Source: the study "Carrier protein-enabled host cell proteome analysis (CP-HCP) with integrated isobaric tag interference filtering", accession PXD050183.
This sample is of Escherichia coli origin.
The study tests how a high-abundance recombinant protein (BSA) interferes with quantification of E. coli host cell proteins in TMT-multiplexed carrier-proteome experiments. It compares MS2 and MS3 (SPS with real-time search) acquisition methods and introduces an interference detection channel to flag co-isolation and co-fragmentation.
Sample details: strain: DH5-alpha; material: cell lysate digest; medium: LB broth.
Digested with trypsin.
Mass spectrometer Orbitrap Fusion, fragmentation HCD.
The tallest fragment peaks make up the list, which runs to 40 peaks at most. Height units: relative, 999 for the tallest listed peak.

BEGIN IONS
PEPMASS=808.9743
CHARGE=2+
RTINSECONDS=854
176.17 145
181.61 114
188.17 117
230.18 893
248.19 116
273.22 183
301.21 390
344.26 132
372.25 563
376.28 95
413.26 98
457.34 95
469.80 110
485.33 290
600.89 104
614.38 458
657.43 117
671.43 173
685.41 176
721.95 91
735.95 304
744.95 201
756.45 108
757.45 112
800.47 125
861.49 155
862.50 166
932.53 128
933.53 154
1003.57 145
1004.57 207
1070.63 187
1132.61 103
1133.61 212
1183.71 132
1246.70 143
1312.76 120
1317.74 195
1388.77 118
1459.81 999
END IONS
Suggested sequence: [TMT6plex]-AAIEAAGGK[TMT6plex]IEE
How sure: 0.99
Modifications: a TMT 6/10/11-plex tag on the N-terminus and a TMT 6/10/11-plex tag on K9
Calculated monoisotopic mass: 1615.9187 Da
Error: +9.5 ppm
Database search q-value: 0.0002
From protein: Large ribosomal subunit protein uL15 (rplO, P66072)
Measured neutral mass: 1615.934 Da
Residues the ladder does not order: G7-E12
Ion assignments: a1 = 273.22, b1 = 301.21, a2 = 344.26, b2 = 372.25, a3 = 457.34, b3 = 485.33, b4 = 614.38, b5 = 685.41, b6 = 756.45, precursor-NH3++ = 800.47, y6 = 861.49, y6 isotope = 862.50, y7 = 932.53, y8 = 1003.57, y9 = 1132.61